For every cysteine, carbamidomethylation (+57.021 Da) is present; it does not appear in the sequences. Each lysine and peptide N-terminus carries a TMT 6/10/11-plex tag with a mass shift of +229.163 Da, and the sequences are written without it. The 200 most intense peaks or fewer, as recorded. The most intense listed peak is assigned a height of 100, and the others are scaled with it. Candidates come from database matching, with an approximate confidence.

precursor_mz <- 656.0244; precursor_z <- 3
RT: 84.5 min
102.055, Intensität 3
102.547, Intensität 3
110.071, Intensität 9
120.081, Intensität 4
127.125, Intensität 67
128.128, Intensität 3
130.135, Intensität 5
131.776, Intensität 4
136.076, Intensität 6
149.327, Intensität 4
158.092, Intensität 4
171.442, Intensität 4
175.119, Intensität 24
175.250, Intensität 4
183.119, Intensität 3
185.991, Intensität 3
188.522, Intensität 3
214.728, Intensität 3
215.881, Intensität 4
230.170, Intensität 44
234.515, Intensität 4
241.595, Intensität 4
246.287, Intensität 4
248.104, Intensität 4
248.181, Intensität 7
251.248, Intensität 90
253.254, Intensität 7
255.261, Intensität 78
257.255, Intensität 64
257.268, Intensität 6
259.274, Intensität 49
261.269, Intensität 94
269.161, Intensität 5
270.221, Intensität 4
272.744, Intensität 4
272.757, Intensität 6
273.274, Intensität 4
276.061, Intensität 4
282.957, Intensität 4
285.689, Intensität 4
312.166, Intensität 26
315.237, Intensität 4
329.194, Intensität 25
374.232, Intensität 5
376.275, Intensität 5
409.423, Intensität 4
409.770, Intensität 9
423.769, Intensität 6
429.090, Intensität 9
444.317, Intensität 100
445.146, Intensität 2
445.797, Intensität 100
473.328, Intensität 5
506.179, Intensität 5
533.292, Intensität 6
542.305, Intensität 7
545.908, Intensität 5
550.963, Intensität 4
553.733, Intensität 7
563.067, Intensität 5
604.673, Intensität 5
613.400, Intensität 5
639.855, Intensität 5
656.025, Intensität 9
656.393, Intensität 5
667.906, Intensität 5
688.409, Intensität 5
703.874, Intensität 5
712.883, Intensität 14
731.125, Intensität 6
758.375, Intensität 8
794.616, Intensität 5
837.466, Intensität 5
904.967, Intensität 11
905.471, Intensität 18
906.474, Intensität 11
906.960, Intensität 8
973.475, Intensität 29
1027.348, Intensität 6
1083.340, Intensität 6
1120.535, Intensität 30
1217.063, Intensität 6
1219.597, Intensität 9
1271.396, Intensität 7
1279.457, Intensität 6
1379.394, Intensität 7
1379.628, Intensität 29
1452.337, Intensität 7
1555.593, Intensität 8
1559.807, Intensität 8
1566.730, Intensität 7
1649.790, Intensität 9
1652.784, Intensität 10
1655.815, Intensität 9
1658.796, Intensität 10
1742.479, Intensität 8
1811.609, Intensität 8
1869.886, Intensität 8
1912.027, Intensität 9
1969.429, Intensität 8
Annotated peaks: 102.06 is imm(E) | 120.08 is imm(F) | 127.13 is reporter ion | 128.13 is reporter ion | 130.14 is reporter ion | 158.09 is y1-NH3 | 175.12 is y1 | 230.17 is cleaved tag | 312.17 is y3-NH3 | 329.19 is y3 | 374.23 is b2++ | 423.77 is b3++ | 542.31 is y5 | 639.86 is b8-NH3++ | 656.03 is precursor+++ | 703.87 is b9-H2O++ | 712.88 is b9++ | 758.38 is y7 | 973.48 is y10 | 1120.54 is y11 | 1219.60 is y12 | 1379.63 is y13
Proposed sequence: KCVFGSASENVPGR
Assignment confidence: 0.99
Mods: only the fixed ones
Chemical formula: C79[13C]8H142N22[15N]2O25S
Monoisotopic mass: 1965.0508 Da
Precursor mass error: +0.3 ppm
Share of listed intensity explained: 27%
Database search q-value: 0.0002
Source protein: Fibronectin type-III domain-containing protein (MGAL_10B092166, A0A8B6BZ99)
Protein's organism: Mytilus galloprovincialis
Stretches of unproven order: G5-A7, S8-E9, N10-V11, P12-G13

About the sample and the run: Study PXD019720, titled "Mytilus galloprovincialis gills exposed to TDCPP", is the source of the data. In terms of species, the sample is from Mytilus galloprovincialis. Recorded for this sample: run type: fraction series; material: gills; mixed conditions: control, solvent control (acetone) and TDCPP 10 µg/L at 7 and 28 days; extract: high pH reversed-phase peptide fraction; fraction: fraction 7. The protease here was trypsin. Data acquired on LTQ Orbitrap Elite.